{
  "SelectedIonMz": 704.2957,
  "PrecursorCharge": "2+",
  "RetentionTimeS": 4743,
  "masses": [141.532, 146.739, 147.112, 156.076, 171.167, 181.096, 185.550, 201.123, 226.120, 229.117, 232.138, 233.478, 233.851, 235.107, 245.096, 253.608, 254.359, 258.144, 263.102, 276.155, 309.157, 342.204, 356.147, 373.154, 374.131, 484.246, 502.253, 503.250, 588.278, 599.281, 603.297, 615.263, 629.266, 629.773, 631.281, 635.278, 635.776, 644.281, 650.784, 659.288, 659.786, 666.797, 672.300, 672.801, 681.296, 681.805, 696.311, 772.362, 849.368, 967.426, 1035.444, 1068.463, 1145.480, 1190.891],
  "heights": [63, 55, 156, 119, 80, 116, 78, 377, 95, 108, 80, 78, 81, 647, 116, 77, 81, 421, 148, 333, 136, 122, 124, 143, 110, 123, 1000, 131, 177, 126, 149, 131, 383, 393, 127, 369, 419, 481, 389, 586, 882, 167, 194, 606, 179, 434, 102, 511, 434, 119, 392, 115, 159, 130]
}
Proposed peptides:
1. M(ox)PQWDMTPEEK (90%)
Mods: oxidation on M1 | Theoretical neutral mass: 1406.5846 Da | Matched intensity: 28% | Protein: LemA family protein (B9G79_12725, A0A1Z3NA67) | Residues: 175-185 | Organism: Bdellovibrio bacteriovorus | Neutral mass: 1406.577 Da | Order not fixed by the main ion series: M1-P2, D5-M6, P8-E9
Fragment annotation:
m/z 147.112: y1
m/z 276.155: y2
m/z 502.253: y4
m/z 603.297: y5
m/z 849.368: y7
m/z 1035.444: y8
m/z 245.096: b2
m/z 373.154: b3
m/z 258.144: y2-H2O
m/z 181.096: b2-CH4SO
m/z 309.157: b3-CH4SO
m/z 672.300: p-CH4SO 2+
m/z 356.147: int PEE

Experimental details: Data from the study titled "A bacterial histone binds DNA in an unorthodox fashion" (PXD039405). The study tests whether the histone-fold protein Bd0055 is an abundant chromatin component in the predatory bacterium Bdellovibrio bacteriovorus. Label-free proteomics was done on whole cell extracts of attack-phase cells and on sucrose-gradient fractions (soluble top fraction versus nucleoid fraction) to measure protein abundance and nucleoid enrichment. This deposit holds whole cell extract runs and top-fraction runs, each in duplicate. Experimental condition: organism: Bdellovibrio bacteriovorus; material: cells; extract: whole cell extract; method: Q Exactive, HCD, 120 min gradient. Digestion of the proteins employed trypsin. Fragmentation mode: HCD.